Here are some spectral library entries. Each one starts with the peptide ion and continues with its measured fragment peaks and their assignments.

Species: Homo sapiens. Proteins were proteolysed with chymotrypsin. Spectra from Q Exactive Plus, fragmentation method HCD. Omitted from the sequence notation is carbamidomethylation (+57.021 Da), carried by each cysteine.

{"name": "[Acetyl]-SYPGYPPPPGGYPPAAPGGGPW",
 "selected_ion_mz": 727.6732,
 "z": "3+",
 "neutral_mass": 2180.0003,
 "msms": [[127.086, 80, "int(PG-CO)"], [136.075, 725, "imm(Y)"], [155.081, 378, "int(PG)"], [159.091, 40, "imm(W)"], [169.097, 57, "int(PA)"], [188.070, 44], [195.112, 50, "int(PP)"], [205.097, 88, "y1"], [212.102, 106, "int(PGG)"], [256.144, 42], [266.149, 80, "int(PPA)"], [269.124, 183, "int(PGGG)"], [275.102, 153, "b2-H2O"], [282.180, 37], [290.149, 493], [293.112, 65, "b2"], [302.149, 999, "y2"], [318.144, 250, "int(YPG)"], [336.155, 40], [337.186, 179, "int(PPAA)"], [359.171, 132, "y3"], [366.176, 66, "int(PGGGP)"], [382.192, 37], [390.165, 113, "b3"], [411.223, 67], [415.198, 53, "int(PGYP)"], [416.193, 40, "y4"], [429.175, 48, "b4-H2O"], [430.722, 52], [444.223, 79], [446.239, 46, "int(PPPPG)"], [447.186, 265, "b4"], [453.212, 66], [472.218, 112, "int(PPGGY)"], [473.215, 53, "y5"], [503.260, 135, "int(PPPPGG)"], [508.249, 36], [512.249, 47, "int(PGYPP)"], [524.260, 54], [541.274, 67], [548.281, 50], [552.255, 61], [569.271, 103, "int(PPPGGY)"], [570.266, 872, "y6"], [577.309, 53], [605.303, 424], [610.242, 38], [638.329, 209], [641.303, 113, "y7"], [666.323, 479], [700.352, 36], [763.376, 38], [808.398, 53], [809.393, 84, "y9"], [820.396, 80], [905.448, 49], [906.445, 224, "y10"], [931.465, 63], [955.464, 45], [974.507, 92], [983.460, 172], [1002.502, 247], [1270.619, 67], [1319.638, 41]]}
Confidence: 0.99

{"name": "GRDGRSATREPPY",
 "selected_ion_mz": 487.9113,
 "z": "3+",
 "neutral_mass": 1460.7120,
 "msms": [[101.071, 110], [102.055, 205, "imm(E)"], [110.072, 523], [115.087, 112], [120.081, 483], [129.066, 60], [129.102, 999], [130.050, 101], [133.043, 63], [136.075, 317, "imm(Y)"], [147.076, 75], [156.077, 181, "b3-H2O²⁺"], [165.055, 97], [166.053, 62], [166.086, 281], [173.092, 58, "int(AT)"], [179.048, 107], [181.097, 68], [182.081, 145, "y1"], [186.124, 62], [187.107, 63], [187.144, 67], [197.103, 112, "b2-NH3"], [197.129, 81], [199.107, 69], [200.139, 67], [201.123, 63], [209.092, 88], [214.129, 108, "b2"], [226.118, 86], [230.113, 63], [232.140, 261], [240.135, 81], [271.643, 106, "b5²⁺"], [279.134, 246, "y2"], [288.672, 80], [329.156, 345, "b3"], [357.176, 82], [376.187, 349, "y3"], [379.212, 168], [379.708, 128], [389.527, 68], [433.556, 370], [450.244, 84], [458.241, 82], [470.245, 91, "b9-H2O²⁺"], [476.567, 65], [479.251, 123, "b9²⁺"], [481.910, 111, "parent-H2O³⁺"], [482.240, 179, "parent-NH3³⁺"], [521.265, 93], [526.257, 60], [535.261, 667, "b10-NH3²⁺"], [543.773, 104, "b10²⁺"], [567.289, 449, "y10²⁺"], [583.785, 213, "b11-NH3²⁺"], [601.797, 299], [603.294, 93], [615.788, 60, "y11-H2O²⁺"], [616.794, 73], [624.803, 203, "y11²⁺"], [681.326, 67], [762.380, 72, "y6"], [920.441, 63, "y8"]]}
Confidence: 0.99

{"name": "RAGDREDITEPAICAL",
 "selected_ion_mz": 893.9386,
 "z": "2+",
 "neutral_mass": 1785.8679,
 "msms": [[101.071, 96], [102.055, 118, "imm(E)"], [104.053, 179], [105.066, 97], [129.102, 169], [133.043, 119, "imm(C(cam))"], [136.076, 187], [159.091, 222], [166.053, 305], [169.097, 116, "int(PA)"], [169.133, 117], [187.144, 131], [201.086, 124], [210.025, 182], [216.098, 146], [232.075, 202, "int(CA)"], [261.091, 120], [267.100, 109], [274.123, 103, "int(IC)"], [282.180, 116, "int(PAI)"], [363.168, 250, "y3"], [400.194, 999, "b4"], [400.687, 155], [438.164, 113], [513.248, 128, "int(PAICA)"], [556.293, 177, "b5"], [572.272, 486, "b10²⁺"], [642.327, 114], [644.342, 773, "y6"], [647.811, 123], [656.317, 280, "b12²⁺"], [698.858, 130], [712.857, 317, "b13²⁺"], [747.371, 101], [747.870, 129], [779.387, 109], [782.362, 105], [783.346, 133], [792.874, 318, "b14²⁺"], [800.363, 466, "b7"], [814.392, 114], [814.895, 133], [828.389, 266, "b15²⁺"], [837.396, 618], [848.943, 129], [871.927, 151], [872.426, 188], [884.940, 250, "parent-H2O²⁺"], [885.432, 555, "parent-NH3²⁺"], [921.444, 417], [982.913, 109], [987.510, 101, "y9"], [997.466, 103, "b9-NH3"], [1046.944, 183], [1110.978, 116], [1112.458, 214], [1113.440, 108], [1126.511, 296, "b10-NH3"], [1143.536, 323, "b10"], [1145.511, 122], [1219.514, 96], [1275.519, 102], [1387.685, 405, "y12"], [1407.686, 100, "b13-NH3"]]}
Confidence: 0.99

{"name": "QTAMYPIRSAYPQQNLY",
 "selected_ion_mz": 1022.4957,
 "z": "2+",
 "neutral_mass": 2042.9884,
 "msms": [[101.071, 93, "a1"], [129.102, 184], [136.075, 156, "imm(Y)"], [140.070, 72], [174.160, 125], [185.092, 67], [200.139, 131, "int(NL-CO)"], [212.103, 107, "b2-H2O"], [226.118, 260, "int(PQ)"], [228.134, 178, "int(NL)"], [230.113, 373, "b2"], [243.109, 110, "int(QN)"], [266.114, 59], [283.140, 116, "b3-H2O"], [295.165, 85, "y2"], [301.150, 234, "b3"], [304.131, 66, "int(TAM)"], [339.164, 243], [354.177, 297, "int(PQQ)"], [356.192, 114, "int(QNL)"], [414.181, 109, "b4-H2O"], [415.164, 110, "b4-NH3"], [432.189, 176, "b4"], [451.191, 77], [468.220, 348, "int(PQQN)"], [519.256, 79, "y4-H2O"], [537.266, 87, "y4"], [553.307, 77], [564.277, 90], [577.244, 97, "b5-H2O"], [581.304, 321, "int(PQQNL)"], [595.254, 70, "b5"], [745.359, 156], [746.352, 73], [762.377, 490, "y6"], [866.415, 112, "b15-H2O²⁺"], [866.915, 157, "b15-NH3²⁺"], [923.448, 89, "b16-NH3²⁺"], [925.430, 84], [1013.495, 68, "parent-H2O²⁺"], [1013.999, 122, "parent-H2O²⁺ 13C"], [1014.486, 68], [1041.537, 77], [1053.516, 58], [1091.556, 66], [1102.524, 77, "b10-NH3"], [1119.560, 186, "b10"], [1155.570, 95], [1156.577, 110], [1237.594, 80], [1240.646, 61], [1254.625, 344, "a11"], [1264.587, 70], [1265.596, 333, "b11-NH3"], [1268.637, 70], [1282.623, 999, "b11"], [1432.695, 67], [1449.744, 467, "y12"], [1507.733, 119, "b13"], [1508.708, 102], [1612.794, 76], [1613.816, 116], [1635.776, 74], [1744.823, 81]]}
Confidence: 0.90

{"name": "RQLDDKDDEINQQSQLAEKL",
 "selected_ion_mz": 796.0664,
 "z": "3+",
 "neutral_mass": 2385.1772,
 "msms": [[101.071, 63, "imm(Q)"], [102.055, 56, "imm(E)"], [129.102, 999], [216.098, 59, "int(QS)"], [240.134, 339, "int(EK-H2O)"], [243.109, 61, "int(NQ)"], [243.170, 55, "y2-NH3"], [258.145, 66, "int(EK)"], [260.196, 460, "y2"], [285.167, 60, "b2"], [329.182, 77, "int(SQL)"], [371.227, 81, "y3-H2O"], [389.239, 161, "y3"], [398.251, 120, "b3"], [436.217, 103, "b7²⁺"], [460.276, 255, "y4"], [493.730, 216, "b8²⁺"], [513.277, 225, "b4"], [544.255, 71], [549.245, 105, "b9-H2O²⁺"], [558.251, 245, "b9²⁺"], [573.361, 125, "y5"], [600.796, 307], [605.787, 80, "b10-H2O²⁺"], [614.793, 246, "b10²⁺"], [628.304, 243, "b5"], [645.333, 64], [663.304, 65, "b11-NH3²⁺"], [671.816, 110, "b11²⁺"], [680.326, 56], [701.419, 51, "y6"], [727.329, 77, "b12-NH3²⁺"], [735.844, 124, "b12²⁺"], [744.355, 54], [756.399, 69, "b6"], [758.372, 60], [758.704, 93], [784.719, 70], [788.450, 253, "y7"], [790.063, 105, "parent-H2O³⁺"], [790.390, 271, "parent-NH3³⁺"], [791.370, 98], [799.872, 110, "b13²⁺"], [834.881, 60, "b14-NH3²⁺"], [843.391, 66, "b14²⁺"], [871.424, 86, "b7"], [898.909, 112, "b15-NH3²⁺"], [899.394, 87], [907.418, 173, "b15²⁺"], [916.509, 162, "y8"], [955.450, 78, "b16-NH3²⁺"], [963.961, 113, "b16²⁺"], [986.454, 120, "b8"], [990.970, 69, "b17-NH3²⁺"], [999.478, 97, "b17²⁺"], [999.979, 131, "b17²⁺ 13C"], [1027.538, 85, "y9-NH3"], [1044.568, 119, "y9"], [1055.488, 88, "b18-NH3²⁺"], [1064.001, 192, "b18²⁺"], [1115.491, 106, "b9"], [1158.609, 299, "y10"], [1228.577, 105, "b10"], [1271.692, 61, "y11"]]}
Confidence: 0.99